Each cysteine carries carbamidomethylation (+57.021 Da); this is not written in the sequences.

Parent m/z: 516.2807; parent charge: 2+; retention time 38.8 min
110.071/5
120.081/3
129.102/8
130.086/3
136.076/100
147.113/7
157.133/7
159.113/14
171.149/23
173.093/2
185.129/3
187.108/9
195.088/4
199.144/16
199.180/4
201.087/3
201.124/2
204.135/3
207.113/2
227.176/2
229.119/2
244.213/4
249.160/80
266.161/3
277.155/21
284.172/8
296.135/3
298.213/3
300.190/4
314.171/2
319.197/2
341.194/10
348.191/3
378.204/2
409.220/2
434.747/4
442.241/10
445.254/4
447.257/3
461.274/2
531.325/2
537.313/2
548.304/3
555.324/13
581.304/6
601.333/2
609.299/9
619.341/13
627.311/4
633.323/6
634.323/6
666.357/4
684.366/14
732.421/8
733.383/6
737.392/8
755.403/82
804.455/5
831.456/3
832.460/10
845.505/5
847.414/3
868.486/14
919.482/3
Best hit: YLAELTGHK
Estimated probability: 99%
Formula: C47H74N12O14
Theoretical neutral mass: 1030.5447 Da
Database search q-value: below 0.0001
Precursor neutral mass: 1030.547 Da
Order taken from the database: none
Fragment ions:
110.071: imm. H
129.102: y1-H2O
130.086: y1-NH3
136.076: imm. Y
147.113: y1
157.133: internal LA-CO
173.093: internal AE-CO
185.129: internal LA
195.088: internal GH
201.087: internal AE
249.160: a2
266.161: y2-H2O
277.155: b2
284.172: y2
296.135: internal TGH
314.171: internal LAE
341.194: y3
348.191: b3
378.204: y7^2+
409.220: internal LTGH
434.747: y8^2+
442.241: y4
537.313: y5-H2O
555.324: y5
666.357: y6-H2O
684.366: y6
737.392: y7-H2O
755.403: y7
868.486: y8
Probable co-eluting peptide: SVIIATGATAK, 2+, precursor 516.31. Ions: b2 187.108, b3 300.190, y3 319.197, y5 447.257, y6 548.304, y7 619.341, y8 732.421, y9 845.505

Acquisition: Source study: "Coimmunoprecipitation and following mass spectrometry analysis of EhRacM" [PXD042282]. The sample was taken from Entamoeba histolytica HM-1:IMSS. The sample: strain: HM-1:IMSS; material: trophozoites; genotype: HA-EhRacM overexpression; treatment: DSP crosslinking; medium: BIS medium; extract: anti-HA co-immunoprecipitation eluate. enzyme=trypsin. Source instrument: Orbitrap Fusion Lumos.